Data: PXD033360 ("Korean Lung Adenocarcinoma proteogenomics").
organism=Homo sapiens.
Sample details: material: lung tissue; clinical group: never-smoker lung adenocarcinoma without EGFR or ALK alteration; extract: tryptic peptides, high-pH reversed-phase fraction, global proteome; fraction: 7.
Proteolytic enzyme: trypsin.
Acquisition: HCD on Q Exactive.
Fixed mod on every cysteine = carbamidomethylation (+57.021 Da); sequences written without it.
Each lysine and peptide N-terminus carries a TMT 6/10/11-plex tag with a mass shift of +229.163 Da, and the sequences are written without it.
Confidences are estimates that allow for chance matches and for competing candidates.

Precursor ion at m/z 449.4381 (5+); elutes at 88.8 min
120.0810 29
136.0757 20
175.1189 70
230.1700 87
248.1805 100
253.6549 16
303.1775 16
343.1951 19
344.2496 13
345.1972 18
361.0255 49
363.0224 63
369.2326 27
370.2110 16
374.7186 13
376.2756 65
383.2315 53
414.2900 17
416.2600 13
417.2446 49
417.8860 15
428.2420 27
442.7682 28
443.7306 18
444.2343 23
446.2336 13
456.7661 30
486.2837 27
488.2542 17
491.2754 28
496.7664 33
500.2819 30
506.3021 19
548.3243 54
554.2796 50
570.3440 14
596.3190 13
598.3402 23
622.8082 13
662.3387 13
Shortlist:
- RHLEFSHDQYRELQR (99%)
Monoisotopic mass: 2242.1558 Da; Mass error: -0.8 ppm; Intensity explained: 45%; Bond coverage: 8 of 14; Source protein: N-acetylneuraminate-9-phosphate synthase (NANS, Q9NR45); Location: 86-100; Organism: Homo sapiens; Precursor neutral mass: 2242.154 Da
What each peak is: immonium F (120.08), immonium Y (136.08), y1 (175.12), whole tag (230.17), b2-NH3^2+ (253.65), y2 (303.18), b4-NH3^2+ (374.72), b4^2+ (383.23), y3 (416.26), b8^3+ (417.89), b5^2+ (456.77), y7-NH3^2+ (488.25), b6-H2O^2+ (491.28), y7^2+ (496.77), b6^2+ (500.28), b2-NH3 (506.30), y8^2+ (554.28), y9^2+ (622.81)